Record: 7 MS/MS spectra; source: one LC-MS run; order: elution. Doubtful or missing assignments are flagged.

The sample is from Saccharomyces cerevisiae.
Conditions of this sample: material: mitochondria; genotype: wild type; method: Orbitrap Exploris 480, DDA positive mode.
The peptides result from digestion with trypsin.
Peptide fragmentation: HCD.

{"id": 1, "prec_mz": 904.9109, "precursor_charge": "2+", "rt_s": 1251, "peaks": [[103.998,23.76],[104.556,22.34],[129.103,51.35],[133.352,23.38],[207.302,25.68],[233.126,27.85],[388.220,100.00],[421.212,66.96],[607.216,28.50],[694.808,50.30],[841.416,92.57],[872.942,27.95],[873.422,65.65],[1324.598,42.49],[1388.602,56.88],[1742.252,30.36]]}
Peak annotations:
388.220: y4
1388.602: y12
694.808: y12++
421.212: b3
129.103: y1-H2O
1324.598: y12-CH4SO
What it could be: {"KEYPYAYM[Oxidation]EETPGSK": "possible"}

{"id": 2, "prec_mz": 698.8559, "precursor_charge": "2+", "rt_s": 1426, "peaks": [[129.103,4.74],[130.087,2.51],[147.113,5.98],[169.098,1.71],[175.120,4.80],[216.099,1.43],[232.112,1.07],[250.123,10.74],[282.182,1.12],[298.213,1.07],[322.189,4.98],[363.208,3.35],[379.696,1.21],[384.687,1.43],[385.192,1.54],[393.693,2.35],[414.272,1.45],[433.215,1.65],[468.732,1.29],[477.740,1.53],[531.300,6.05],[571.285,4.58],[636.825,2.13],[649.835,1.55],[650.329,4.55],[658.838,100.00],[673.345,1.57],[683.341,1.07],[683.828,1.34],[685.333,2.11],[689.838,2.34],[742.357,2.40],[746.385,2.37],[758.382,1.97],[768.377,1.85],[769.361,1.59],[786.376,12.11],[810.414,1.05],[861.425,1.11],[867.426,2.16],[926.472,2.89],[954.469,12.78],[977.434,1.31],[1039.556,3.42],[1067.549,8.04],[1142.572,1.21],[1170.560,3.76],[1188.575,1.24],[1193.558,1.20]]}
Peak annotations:
175.120: y1
322.189: y2
673.345: y5
867.426: y7
1067.549: y9
861.425: b8
What it could be: {"LTDSLGHHVDFR": "probable", "LTDLSGHHVDFR": "unlikely"}

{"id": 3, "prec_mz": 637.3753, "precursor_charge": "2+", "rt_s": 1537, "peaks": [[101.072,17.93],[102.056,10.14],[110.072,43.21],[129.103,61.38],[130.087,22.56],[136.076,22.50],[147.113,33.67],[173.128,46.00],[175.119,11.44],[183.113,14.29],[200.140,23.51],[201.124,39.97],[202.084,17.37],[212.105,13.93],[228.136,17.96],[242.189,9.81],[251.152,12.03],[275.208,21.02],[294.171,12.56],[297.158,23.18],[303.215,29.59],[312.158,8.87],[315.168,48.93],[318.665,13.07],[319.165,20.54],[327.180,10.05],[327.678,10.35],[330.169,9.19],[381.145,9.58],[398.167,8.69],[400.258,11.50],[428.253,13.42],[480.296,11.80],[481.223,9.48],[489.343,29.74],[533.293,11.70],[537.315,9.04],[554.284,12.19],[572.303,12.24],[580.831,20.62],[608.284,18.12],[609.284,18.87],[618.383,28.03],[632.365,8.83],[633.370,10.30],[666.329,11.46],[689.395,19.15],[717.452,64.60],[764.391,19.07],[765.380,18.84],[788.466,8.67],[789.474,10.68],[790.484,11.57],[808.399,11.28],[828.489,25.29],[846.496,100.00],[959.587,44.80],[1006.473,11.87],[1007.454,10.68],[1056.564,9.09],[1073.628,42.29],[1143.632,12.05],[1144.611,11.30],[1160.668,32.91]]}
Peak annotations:
147.113: y1
275.208: y2
489.343: y4
618.383: y5
717.452: y6
846.496: y7
959.587: y8
480.296: y8++
1073.628: y9
537.315: y9++
1160.668: y10
580.831: y10++
201.124: b2
315.168: b3
428.253: b4
129.103: y1-H2O
130.087: y1-NH3
828.489: y7-H2O
1143.632: y10-NH3
183.113: b2-H2O
297.158: b3-H2O
173.128: a2
400.258: a4
200.140: int NL-CO
202.084: int SN
228.136: int NL
242.189: int LK
312.158: int VET-H2O
330.169: int VET
102.056: Imm-E
What it could be: {"LSNLEVETLKK": "confident"}

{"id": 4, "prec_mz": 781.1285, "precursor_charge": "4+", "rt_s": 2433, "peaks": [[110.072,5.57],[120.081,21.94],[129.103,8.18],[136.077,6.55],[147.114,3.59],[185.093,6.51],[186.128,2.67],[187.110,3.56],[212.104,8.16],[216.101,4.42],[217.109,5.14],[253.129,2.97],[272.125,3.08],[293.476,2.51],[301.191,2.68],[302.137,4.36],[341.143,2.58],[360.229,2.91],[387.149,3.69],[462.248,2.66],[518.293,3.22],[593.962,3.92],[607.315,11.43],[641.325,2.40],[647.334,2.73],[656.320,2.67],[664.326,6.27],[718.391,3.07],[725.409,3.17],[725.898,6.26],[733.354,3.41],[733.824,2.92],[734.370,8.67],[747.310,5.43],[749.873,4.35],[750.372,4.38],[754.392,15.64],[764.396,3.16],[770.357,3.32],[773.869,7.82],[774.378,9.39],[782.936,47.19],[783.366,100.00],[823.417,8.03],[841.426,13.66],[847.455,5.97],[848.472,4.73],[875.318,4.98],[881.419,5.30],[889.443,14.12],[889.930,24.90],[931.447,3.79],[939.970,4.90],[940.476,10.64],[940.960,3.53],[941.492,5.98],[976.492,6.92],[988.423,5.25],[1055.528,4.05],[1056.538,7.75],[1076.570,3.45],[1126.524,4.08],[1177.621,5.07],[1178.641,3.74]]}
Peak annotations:
147.114: y1
518.293: y4
647.334: y5
734.370: y6
847.455: y7
976.492: y8
889.443: y16++
607.315: b5
754.392: b6
841.426: b7
940.476: b8
1055.528: b9
129.103: y1-H2O
931.447: y17-NH3++
823.417: b7-H2O
302.137: int SVD
120.081: Imm-F
136.077: Imm-Y
What it could be: {"RYSSLFSVDSTTPNSSSETVELSEENKK": "probable"}

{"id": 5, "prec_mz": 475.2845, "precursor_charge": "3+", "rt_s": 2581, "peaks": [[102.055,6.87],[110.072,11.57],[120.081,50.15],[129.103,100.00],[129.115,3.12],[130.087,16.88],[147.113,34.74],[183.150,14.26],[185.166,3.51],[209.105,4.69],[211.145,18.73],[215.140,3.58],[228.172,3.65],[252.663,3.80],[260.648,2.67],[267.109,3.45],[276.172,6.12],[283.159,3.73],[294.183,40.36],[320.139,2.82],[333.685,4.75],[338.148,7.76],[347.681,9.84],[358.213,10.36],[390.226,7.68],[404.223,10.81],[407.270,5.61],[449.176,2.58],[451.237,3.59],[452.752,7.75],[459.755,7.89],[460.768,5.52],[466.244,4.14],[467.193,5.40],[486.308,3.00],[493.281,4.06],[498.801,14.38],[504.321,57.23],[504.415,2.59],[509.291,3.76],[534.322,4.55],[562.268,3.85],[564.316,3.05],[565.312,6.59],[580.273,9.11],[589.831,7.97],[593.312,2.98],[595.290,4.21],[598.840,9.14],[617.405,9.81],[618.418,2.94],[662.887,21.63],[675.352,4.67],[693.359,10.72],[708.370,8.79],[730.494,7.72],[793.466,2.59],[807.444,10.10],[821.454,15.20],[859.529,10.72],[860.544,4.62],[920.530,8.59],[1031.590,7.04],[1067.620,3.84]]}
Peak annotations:
147.113: y1
294.183: y2
407.270: y3
504.321: y4
252.663: y4++
617.405: y5
730.494: y6
859.529: y7
498.801: y8++
1067.620: y9
534.322: y9++
598.840: y10++
662.887: y11++
228.172: b2
565.312: b5
283.159: b5++
347.681: b6++
807.444: b7
404.223: b7++
920.530: b8
460.768: b8++
509.291: b9++
129.103: y1-H2O
130.087: y1-NH3
276.172: y2-H2O
486.308: y4-H2O
589.831: y10-H2O++
211.145: b2-NH3
209.105: int AH
267.109: int HE
320.139: int EAH-H2O
338.148: int EAH
358.213: int PLF
466.244: int KEAH
467.193: int EAHE
493.281: int HELI
102.055: Imm-E
110.072: Imm-H
120.081: Imm-F
What it could be: {"VKEAHELIPLFK": "confident"}

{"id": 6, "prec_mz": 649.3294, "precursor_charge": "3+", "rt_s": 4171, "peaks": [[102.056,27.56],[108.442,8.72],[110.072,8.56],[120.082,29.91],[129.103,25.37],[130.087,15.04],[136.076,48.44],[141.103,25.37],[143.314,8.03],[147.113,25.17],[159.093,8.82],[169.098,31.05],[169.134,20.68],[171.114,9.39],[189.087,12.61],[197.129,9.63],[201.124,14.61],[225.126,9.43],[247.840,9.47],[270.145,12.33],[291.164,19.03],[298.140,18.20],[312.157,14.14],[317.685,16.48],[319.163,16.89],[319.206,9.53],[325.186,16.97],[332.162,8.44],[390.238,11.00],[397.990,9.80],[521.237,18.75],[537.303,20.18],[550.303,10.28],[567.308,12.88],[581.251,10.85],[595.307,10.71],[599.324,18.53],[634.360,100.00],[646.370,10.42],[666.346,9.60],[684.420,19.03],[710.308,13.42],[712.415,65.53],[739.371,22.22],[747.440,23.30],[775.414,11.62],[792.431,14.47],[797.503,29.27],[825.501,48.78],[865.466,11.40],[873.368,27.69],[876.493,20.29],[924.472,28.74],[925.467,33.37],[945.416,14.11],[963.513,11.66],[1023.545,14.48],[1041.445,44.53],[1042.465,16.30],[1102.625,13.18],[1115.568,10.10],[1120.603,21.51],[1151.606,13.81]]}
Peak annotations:
147.113: y1
319.163: y3
581.251: y5
710.308: y6
873.368: y7
1041.445: y9
521.237: y9++
550.303: b6
792.431: b8
129.103: y1-H2O
130.087: y1-NH3
646.370: b7-NH3
775.414: b8-NH3
325.186: int PLN
332.162: int PAY
102.056: Imm-E
120.082: Imm-F
136.076: Imm-Y
What it could be: {"GPAPLNLEIPAYEFDGDK": "probable"}
Another precursor seems to contribute: RQNISLLPVDTLFATEK, charge 3, m/z 649.03; its peaks: b6 712.415, b7 825.501, y8 924.472, y9 1023.545, y10 1120.603

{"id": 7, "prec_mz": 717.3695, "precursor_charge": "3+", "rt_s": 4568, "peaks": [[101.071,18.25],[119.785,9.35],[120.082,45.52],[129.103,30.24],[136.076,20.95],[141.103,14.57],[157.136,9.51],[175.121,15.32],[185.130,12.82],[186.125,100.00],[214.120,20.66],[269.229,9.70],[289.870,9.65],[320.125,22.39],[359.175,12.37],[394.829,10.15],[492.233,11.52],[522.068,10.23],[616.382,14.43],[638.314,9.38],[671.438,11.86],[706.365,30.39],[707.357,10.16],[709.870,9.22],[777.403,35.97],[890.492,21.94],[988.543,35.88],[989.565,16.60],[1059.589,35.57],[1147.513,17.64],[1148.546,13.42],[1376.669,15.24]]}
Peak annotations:
492.233: y4
706.365: y6
777.403: y7
890.492: y8
214.120: b2
129.103: y1-H2O
186.125: a2
157.136: int LA-CO
185.130: int LA
320.125: int GDF
120.082: Imm-F
What it could be: {"NVGDFIKEDELLATIETDK": "probable"}